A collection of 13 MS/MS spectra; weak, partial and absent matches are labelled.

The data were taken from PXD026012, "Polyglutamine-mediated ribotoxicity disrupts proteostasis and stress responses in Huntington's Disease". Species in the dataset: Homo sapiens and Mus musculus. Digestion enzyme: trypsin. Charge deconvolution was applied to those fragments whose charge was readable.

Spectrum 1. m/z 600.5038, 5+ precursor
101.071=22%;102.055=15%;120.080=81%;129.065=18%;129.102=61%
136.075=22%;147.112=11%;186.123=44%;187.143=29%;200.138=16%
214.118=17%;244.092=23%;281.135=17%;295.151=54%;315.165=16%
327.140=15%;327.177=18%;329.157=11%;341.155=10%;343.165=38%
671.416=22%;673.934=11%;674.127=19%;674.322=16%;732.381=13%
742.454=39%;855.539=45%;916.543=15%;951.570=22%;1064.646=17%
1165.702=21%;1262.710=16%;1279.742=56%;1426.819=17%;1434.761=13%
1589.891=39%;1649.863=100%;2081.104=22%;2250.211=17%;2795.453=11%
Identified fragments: 101.071 is imm(Q), 102.055 is imm(E), 120.080 is imm(F), 129.102 is y1-H2O, 147.112 is y1, 186.123 is a2, 214.118 is b2, 951.570 is y8, 1064.646 is y9, 1165.702 is y10, 1262.710 is y11-NH3, 1279.742 is y11, 1426.819 is y12
Rank 1: NVNNEVHFFENNNFNTIANKLHLQK
Reliability: very likely, 90%
Monoisotopic mass: 2997.4846 Da; Precursor error: -0.6 ppm; Measured neutral mass: 2997.483 Da

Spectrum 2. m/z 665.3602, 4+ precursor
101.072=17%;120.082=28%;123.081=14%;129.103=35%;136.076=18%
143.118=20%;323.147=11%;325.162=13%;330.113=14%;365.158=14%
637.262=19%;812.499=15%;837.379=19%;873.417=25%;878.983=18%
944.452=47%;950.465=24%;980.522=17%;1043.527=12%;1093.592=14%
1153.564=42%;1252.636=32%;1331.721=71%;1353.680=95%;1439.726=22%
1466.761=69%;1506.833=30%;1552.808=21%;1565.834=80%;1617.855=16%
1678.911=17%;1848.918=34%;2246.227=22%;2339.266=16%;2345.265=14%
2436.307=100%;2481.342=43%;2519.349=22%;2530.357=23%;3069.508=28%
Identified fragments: 101.072 is a2, 136.076 is imm(Y), 980.522 is b10, 1093.592 is b11, 1153.564 is y10, 1252.636 is y11, 1353.680 is y12, 1466.761 is y13, 1565.834 is y14, 1678.911 is y15, 2246.227 is y20, 2345.265 is y21, 2530.357 is y23
Rank 1: GANAVNPDKLLVITVATAETEGYRR
Reliability: very likely, 90%
Monoisotopic mass: 2657.4137 Da; Precursor error: -0.7 ppm; Protein match: Multifunctional procollagen lysine hydroxylase and glycosyltransferase LH3 (Plod3, Q9R0E1); Organism: Mus musculus; Measured neutral mass: 2657.412 Da

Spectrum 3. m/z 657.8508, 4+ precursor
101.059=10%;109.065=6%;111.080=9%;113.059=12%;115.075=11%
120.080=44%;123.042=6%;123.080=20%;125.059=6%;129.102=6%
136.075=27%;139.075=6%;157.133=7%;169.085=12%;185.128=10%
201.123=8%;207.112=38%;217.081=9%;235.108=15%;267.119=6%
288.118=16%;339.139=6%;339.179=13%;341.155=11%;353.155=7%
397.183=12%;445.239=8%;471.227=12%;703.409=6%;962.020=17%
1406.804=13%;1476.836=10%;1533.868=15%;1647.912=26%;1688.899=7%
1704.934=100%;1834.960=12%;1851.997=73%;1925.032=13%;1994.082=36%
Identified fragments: 120.080 is imm(F), 136.075 is imm(Y), 157.133 is internal AL-CO, 185.128 is internal AL, 207.112 is a2, 217.081 is internal SE, 235.108 is b2, 288.118 is internal SEA, 703.409 is y11²⁺, 962.020 is y17²⁺, 1476.836 is y12, 1533.868 is y13, 1647.912 is y14, 1704.934 is y15, 1834.960 is y16-NH3, 1851.997 is y16, 1994.082 is y18
Rank 1: AYSEALAAFGNGALFVEKFIEKPR
Reliability: very likely, 90%
Monoisotopic mass: 2627.3748 Da; Precursor error: -0.3 ppm; Measured neutral mass: 2627.374 Da

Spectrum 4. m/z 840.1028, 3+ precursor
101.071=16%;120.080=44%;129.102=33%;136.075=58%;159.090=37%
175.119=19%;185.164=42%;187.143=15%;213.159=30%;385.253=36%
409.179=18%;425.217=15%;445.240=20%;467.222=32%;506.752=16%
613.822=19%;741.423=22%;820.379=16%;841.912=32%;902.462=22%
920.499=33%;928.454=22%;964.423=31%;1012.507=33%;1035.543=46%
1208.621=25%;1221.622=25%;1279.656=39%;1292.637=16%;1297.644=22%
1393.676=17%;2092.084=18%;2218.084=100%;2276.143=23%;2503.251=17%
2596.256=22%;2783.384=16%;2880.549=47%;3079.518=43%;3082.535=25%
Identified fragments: 101.071 is imm(Q), 120.080 is imm(F), 136.075 is imm(Y), 159.090 is imm(W), 175.119 is y1, 385.253 is y3, 425.217 is b7²⁺, 506.752 is b8²⁺, 613.822 is b10²⁺, 928.454 is b16-H2O²⁺, 1012.507 is b8, 1035.543 is y9, 1208.621 is b10-H2O, 1221.622 is y10, 1279.656 is b11-H2O
Rank 1: LRQPPPC[Carbamidomethyl]YLTAWDSSTFLPLR
Reliability: very likely, 90%
Monoisotopic mass: 2517.2839 Da; Precursor error: +1.1 ppm; Protein match: Guanine nucleotide-exchange factor SEC12 (Preb, Q9WUQ2); Organism: Mus musculus; Measured neutral mass: 2517.287 Da

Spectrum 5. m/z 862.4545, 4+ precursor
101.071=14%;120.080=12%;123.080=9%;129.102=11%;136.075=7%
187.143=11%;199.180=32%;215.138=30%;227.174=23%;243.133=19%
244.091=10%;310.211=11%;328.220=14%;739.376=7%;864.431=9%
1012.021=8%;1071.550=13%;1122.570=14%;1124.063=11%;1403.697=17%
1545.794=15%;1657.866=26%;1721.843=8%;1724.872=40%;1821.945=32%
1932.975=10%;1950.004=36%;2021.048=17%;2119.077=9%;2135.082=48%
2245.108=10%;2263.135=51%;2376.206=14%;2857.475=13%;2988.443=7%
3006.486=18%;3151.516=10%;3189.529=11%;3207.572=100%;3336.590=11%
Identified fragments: 101.071 is imm(Q), 120.080 is imm(F), 136.075 is imm(Y), 187.143 is internal IT-CO, 199.180 is a2, 215.138 is internal IT, 227.174 is b2, 244.091 is internal QD, 310.211 is b3-H2O, 328.220 is b3, 1071.550 is b10, 1545.794 is y13, 1821.945 is y15, 1932.975 is y16-NH3, 1950.004 is y16, 2021.048 is y17, 2135.082 is y18, 2245.108 is y19-H2O, 2263.135 is y19, 2376.206 is y20, 2988.443 is y26-H2O, 3006.486 is y26
Rank 1: IITITGTQDQIQNAQYLLQNSVKQYSGKFF
Reliability: very likely, 90%
Monoisotopic mass: 3445.7882 Da; Precursor error: +0.2 ppm; Measured neutral mass: 3445.789 Da

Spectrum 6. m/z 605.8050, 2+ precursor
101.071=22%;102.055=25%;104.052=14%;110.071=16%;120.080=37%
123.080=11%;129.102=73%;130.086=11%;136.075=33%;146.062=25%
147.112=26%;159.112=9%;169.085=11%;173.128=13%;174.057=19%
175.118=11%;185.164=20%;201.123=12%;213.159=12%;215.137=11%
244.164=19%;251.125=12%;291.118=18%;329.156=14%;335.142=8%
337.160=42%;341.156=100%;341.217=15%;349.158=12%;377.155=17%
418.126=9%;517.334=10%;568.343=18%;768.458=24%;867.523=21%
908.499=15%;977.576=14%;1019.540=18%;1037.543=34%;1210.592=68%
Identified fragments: 102.055 is imm(E), 104.052 is imm(M), 129.102 is y1-H2O, 130.086 is y1-NH3, 136.075 is imm(Y), 146.062 is a1, 147.112 is y1, 174.057 is b1, 418.126 is b3, 517.334 is y4, 908.499 is y7, 1019.540 is y8-H2O, 1037.543 is y8, 1210.592 is p
Rank 1: [Acetyl]-MEDYIKIEK
Reliability: near certain, 99%
Monoisotopic mass: 1209.5951 Da; Precursor error: +0.3 ppm; Protein match: Cyclin-dependent kinase 1 (Cdk1, P11440); Organism: Mus musculus; Measured neutral mass: 1209.595 Da

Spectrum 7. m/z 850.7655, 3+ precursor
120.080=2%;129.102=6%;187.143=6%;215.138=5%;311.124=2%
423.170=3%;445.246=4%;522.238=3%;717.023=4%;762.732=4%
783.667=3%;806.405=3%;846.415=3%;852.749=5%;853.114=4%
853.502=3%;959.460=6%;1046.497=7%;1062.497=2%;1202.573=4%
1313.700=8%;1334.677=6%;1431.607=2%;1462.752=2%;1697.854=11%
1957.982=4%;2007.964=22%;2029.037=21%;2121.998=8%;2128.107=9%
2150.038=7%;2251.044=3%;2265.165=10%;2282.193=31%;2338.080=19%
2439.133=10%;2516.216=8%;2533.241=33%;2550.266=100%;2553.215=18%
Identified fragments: 423.170 is b4, 522.238 is b5, 2029.037 is y19, 2128.107 is y20, 2265.165 is y21, 2550.266 is p
Rank 1: NGNHVANSPVSIMVVQSEIGDARR
Reliability: toss-up, 60%
Measured neutral mass: 2549.275 Da

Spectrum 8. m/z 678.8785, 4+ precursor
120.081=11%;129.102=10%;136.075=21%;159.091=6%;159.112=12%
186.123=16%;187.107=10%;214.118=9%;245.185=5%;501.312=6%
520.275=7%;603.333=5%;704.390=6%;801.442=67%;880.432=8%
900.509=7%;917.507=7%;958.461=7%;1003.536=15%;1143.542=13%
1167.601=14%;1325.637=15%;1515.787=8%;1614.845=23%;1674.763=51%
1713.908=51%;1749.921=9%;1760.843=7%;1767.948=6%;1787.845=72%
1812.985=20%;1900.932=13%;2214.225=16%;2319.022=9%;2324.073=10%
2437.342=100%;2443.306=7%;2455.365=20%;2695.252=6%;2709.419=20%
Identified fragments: 704.390 is y6, 801.442 is y7, 900.509 is y8, 1614.845 is b15, 1713.908 is b16, 1812.985 is b17
Rank 1: VPQIEVETHKVAAPDVVVPTLDTVR
Reliability: toss-up, 60%
Measured neutral mass: 2711.485 Da

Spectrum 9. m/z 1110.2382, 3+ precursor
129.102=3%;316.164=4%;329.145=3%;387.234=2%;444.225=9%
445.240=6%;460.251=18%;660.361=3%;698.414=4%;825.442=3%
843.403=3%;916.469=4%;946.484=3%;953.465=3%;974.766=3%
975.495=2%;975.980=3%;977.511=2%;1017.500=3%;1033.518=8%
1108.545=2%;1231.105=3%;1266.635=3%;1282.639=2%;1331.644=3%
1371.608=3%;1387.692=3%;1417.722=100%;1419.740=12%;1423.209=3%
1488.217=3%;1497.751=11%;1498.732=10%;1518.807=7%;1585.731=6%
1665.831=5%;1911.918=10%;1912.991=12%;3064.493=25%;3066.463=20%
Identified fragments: 316.164 is internal PAF, 329.145 is internal QEA, 460.251 is y4, 660.361 is y6, 916.469 is y18²⁺, 946.484 is y9, 1033.518 is y10, 1108.545 is b10-H2O, 1231.105 is y24²⁺, 1266.635 is y25²⁺, 1282.639 is b11, 1387.692 is y27²⁺, 1417.722 is y14, 1423.209 is y28²⁺, 1497.751 is b14, 1665.831 is b16
Rank 1: LLQEALEAEERGGTPAFVPSSLSSQASLPTSR
Reliability: very likely, 90%
Monoisotopic mass: 3327.6947 Da; Precursor error: -0.6 ppm; Protein match: PDZ and LIM domain protein 2 (Pdlim2, Q8R1G6); Organism: Mus musculus; Measured neutral mass: 3327.693 Da

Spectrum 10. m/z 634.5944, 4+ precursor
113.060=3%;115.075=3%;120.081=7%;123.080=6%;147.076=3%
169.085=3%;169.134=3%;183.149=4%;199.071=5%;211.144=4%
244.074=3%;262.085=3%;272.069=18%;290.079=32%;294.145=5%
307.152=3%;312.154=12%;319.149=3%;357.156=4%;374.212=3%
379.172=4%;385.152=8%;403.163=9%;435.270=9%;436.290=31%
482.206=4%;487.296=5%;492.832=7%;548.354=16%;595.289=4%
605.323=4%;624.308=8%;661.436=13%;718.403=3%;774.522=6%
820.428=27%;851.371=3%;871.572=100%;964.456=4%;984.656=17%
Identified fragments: 120.081 is imm(F), 374.212 is y3, 487.296 is y4
Rank 1: ILTTNTWSSELSKLAANAFLAQR
Reliability: toss-up, 60%
Measured neutral mass: 2534.348 Da

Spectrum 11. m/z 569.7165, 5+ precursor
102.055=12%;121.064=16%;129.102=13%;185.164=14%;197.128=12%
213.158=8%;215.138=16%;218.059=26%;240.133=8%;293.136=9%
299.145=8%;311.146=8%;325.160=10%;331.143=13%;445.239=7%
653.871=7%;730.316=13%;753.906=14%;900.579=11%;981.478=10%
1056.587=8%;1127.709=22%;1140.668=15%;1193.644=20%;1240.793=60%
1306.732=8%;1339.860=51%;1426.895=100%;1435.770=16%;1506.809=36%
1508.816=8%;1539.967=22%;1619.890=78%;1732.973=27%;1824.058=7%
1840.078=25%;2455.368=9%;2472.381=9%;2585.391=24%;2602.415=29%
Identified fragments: 102.055 is a1, 215.138 is a2, 653.871 is y11²⁺, 753.906 is y13²⁺, 981.478 is b8-H2O, 1056.587 is y9, 1193.644 is y10, 1306.732 is y11, 1435.770 is y12, 1506.809 is y13, 1619.890 is y14, 1732.973 is y15, 2455.368 is y21-H2O, 2585.391 is y22-NH3, 2602.415 is y22
Rank 1: EIEELKQELILAEIHNGVEQVRVR
Reliability: very likely, 90%
Monoisotopic mass: 2843.5505 Da; Precursor error: -1.5 ppm; Protein match: Aminoacyl tRNA synthase complex-interacting multifunctional protein 1 (Aimp1, P31230); Organism: Mus musculus; Measured neutral mass: 2843.546 Da

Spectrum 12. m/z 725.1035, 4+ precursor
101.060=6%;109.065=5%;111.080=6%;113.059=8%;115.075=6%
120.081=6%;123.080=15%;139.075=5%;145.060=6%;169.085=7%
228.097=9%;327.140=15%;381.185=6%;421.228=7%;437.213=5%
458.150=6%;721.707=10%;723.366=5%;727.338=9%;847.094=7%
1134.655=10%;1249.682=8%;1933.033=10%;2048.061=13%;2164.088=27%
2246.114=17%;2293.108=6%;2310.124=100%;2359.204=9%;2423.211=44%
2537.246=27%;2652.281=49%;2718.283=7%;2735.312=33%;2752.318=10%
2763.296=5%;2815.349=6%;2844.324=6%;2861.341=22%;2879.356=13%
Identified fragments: 120.081 is imm(F), 145.060 is b2, 228.097 is b3-H2O, 458.150 is b5-NH3, 721.707 is y19³⁺, 1134.655 is y10, 1249.682 is y11, 1933.033 is y17, 2048.061 is y18, 2246.114 is y20-CH4SO, 2293.108 is y20-NH3, 2310.124 is y20, 2359.204 is y21-CH4SO, 2423.211 is y21, 2537.246 is y22, 2652.281 is y23, 2735.312 is y24-H2O
Rank 1: GSTDNLM[Oxidation]DDIERAVDDGVNTFKVLTR
Reliability: very likely, 90%
Monoisotopic mass: 2896.3873 Da; Precursor error: -0.8 ppm; Measured neutral mass: 2896.385 Da

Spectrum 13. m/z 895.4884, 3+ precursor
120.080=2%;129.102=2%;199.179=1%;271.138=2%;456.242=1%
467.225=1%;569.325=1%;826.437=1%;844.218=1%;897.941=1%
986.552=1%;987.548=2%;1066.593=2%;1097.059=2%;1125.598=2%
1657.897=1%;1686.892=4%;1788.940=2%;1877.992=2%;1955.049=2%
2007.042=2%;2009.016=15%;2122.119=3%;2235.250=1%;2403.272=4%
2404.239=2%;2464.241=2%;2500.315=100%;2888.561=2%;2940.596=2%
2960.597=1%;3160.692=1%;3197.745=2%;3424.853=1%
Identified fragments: 456.242 is internal NLDL, 1097.059 is y19²⁺, 1877.992 is y17, 2007.042 is y18, 2403.272 is y21, 2500.315 is y22
Rank 1: ALPPLWENLDLVPAGDRQSPINIR
Reliability: toss-up, 60%
Measured neutral mass: 2683.443 Da